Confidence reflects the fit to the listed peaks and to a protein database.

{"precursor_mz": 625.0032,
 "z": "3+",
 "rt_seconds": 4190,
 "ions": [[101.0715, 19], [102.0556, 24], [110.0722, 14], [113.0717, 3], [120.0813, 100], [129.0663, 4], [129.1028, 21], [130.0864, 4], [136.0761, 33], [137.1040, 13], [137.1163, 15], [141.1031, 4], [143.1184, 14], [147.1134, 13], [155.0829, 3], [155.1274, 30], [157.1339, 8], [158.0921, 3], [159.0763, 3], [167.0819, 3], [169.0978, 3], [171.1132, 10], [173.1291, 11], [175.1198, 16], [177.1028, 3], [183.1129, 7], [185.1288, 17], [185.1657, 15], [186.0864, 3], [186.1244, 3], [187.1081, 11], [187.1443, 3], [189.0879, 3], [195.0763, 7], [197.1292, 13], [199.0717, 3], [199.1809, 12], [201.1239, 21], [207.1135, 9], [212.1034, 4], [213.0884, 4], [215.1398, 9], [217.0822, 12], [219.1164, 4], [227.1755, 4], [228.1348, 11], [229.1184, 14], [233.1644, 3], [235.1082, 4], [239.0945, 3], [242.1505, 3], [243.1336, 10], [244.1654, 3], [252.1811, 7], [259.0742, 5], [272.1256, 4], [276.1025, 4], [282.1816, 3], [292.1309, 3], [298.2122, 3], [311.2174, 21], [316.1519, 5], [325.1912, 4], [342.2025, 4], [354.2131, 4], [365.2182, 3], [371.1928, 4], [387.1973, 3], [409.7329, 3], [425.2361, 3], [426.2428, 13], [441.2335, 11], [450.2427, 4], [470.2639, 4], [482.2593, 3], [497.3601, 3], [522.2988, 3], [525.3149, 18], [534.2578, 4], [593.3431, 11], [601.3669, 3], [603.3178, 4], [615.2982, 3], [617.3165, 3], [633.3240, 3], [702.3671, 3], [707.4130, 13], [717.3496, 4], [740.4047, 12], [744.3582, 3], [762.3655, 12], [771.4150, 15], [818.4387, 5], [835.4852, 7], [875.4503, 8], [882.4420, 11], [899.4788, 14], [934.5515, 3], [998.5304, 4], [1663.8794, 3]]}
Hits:
1. LGFSEVELVQM[Oxidation]VVDGVK[Label:13C(6)15N(2)], probability 0.99
PTMs: oxidation on M11 and a heavy SILAC label on K17
Monoisotopic mass: 1871.9794 Da
Backbone bonds with an ion: 11 of 16
Neutral mass: 1871.988 Da
What each peak is:
101.0715 imm(Q)
102.0556 imm(E)
120.0813 imm(F)
137.1163 y1-H2O
143.1184 a2
155.1274 y1
171.1132 b2
272.1256 VDG internal
292.1309 GFS internal
311.2174 y3
316.1519 SEV internal
342.2025 VEL internal
371.1928 VVDG internal
387.1973 b4-H2O
426.2428 y4
441.2335 y8-H2O^2
450.2427 y8^2
470.2639 ELVQ internal
525.3149 y5
534.2578 b5
633.3240 b6
744.3582 b7-H2O
762.3655 b7
771.4150 y7
875.4503 b8
882.4420 y8-NH3
899.4788 y8
934.5515 y9-CH4SO
998.5304 y9

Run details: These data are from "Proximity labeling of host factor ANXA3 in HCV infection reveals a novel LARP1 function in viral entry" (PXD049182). The study looks for host proteins near annexin A3 (ANXA3) in hepatitis C virus-infected hepatoma cells, using BioID2 proximity labeling with SILAC quantification. ANXA3-BioID2 or BioID2-only cells, HCV-infected or uninfected, were biotin-labeled. SILAC-labeled Huh7.5 cells, biotin labeling, streptavidin pull-down of mixed light/heavy lysates, SDS-PAGE and in-gel trypsin digestion; nanoAcquity C18 60 min gradient, Q Exactive DDA top15 HCD. Experimental condition: organism: Homo sapiens; hepatitis C virus; strain: Huh7.5; material: cell lysate streptavidin pull-down; extract: biotinylated proteins, streptavidin enrichment, in-gel trypsin digest. The sample was digested using trypsin. How were the spectra acquired? On Q Exactive, using HCD.